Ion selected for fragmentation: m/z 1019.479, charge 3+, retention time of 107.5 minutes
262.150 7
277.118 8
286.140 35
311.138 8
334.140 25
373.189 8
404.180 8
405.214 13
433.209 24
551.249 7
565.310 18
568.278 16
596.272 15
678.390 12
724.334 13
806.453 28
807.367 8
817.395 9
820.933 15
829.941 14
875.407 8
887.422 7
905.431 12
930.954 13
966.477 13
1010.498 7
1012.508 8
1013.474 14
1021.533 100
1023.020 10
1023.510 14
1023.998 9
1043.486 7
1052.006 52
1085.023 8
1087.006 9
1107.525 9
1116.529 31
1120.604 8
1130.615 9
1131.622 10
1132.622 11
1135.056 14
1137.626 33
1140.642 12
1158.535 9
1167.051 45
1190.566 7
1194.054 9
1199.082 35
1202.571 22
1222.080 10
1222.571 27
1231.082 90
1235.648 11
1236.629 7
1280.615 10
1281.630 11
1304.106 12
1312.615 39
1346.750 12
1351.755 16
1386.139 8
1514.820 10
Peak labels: 262.150 (y2), 565.310 (y5), 678.390 (y6), 806.453 (y8), 1120.604 (y11), 1235.648 (y12), 817.395 (y15^2+), 930.954 (y17^2+), 966.477 (y18^2+), 1052.006 (y20^2+), 1116.529 (y21^2+), 1167.051 (y22^2+), 1202.571 (y23^2+), 1231.082 (y24^2+), 1312.615 (y25^2+), 1386.139 (y26^2+), 286.140 (b3), 433.209 (b4), 596.272 (b5), 724.334 (b7), 1043.486 (y20-NH3^2+), 1107.525 (y21-H2O^2+), 1135.056 (y22-CH4SO^2+), 1158.535 (y22-NH3^2+), 1194.054 (y23-NH3^2+), 1199.082 (y24-CH4SO^2+), 1222.080 (y24-H2O^2+), 1222.571 (y24-NH3^2+), 1280.615 (y25-CH4SO^2+), 1304.106 (y25-NH3^2+), 807.367 (b8-H2O), 405.214 (a4), 568.278 (a5), 1013.474 (precursor-H2O^3+), 277.118 (internal EF), 311.138 (internal FY), 334.140 (internal GEF)
Candidate: VGEFYGATEGNANIM(ox)NHDNTVGAIGFVSR [0.99]
Theoretical neutral mass: 3055.4094 Da
Intensity explained: 66%
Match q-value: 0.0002
Protein match: long-chain-fatty-acid--CoA ligase (Fatp1, E1JHE4)
Observed mass: 3055.415 Da
Order taken from the database: V1-E3, G10-N11, N13-I14, M15-H17, N19-V21, G22-A23, G25-V27, S28-R29

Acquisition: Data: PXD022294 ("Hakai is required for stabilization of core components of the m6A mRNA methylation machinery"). The sample is from Drosophila melanogaster. The sample: strain: S2R+; material: cells; silac mix: Hakai knockdown (heavy) vs lacZ control knockdown (light), forward. The sample was digested using trypsin. These are HCD spectra acquired on Q Exactive Plus.